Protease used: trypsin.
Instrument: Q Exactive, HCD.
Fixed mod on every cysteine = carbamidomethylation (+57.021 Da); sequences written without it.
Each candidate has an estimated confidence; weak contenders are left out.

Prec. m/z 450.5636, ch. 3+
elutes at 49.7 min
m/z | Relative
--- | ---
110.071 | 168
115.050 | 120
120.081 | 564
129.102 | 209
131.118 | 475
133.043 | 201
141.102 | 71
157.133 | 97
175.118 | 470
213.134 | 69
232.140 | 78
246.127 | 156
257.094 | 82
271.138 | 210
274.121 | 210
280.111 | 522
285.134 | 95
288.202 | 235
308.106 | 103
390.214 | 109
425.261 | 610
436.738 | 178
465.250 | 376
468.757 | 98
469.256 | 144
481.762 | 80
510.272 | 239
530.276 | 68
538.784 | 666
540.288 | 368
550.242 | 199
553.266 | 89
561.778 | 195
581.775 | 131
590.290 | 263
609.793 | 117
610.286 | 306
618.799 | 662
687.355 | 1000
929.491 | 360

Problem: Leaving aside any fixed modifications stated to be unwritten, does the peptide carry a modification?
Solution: Yes. To be listed: a diglycine remnant of ubiquitin on K4.

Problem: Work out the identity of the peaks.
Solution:
y1 +R	175.118
y2 +L	288.202
y3 +H	425.261
y3^2	213.134
y4 +D	540.288
y5 +F	687.355
y6 +K[+114.0429]	929.491
y6^2	465.250
y7^2 +F	538.784
y8^2 +C	618.799
b2 +IC	274.121
y7-NH3^2	530.276
y8-H2O^2	609.793
y8-NH3^2	610.286
a2	246.127
int(CF-CO)	280.111
int(CF)	308.106
int(FK[+114.0429])	390.214
int(CFK[+114.0429])	550.242
immonium H	110.071
immonium F	120.081
immonium C(cam)	133.043

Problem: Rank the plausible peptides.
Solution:
- ICFK[+114.0429]FDHLR, probability 99%

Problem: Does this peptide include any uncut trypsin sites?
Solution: No.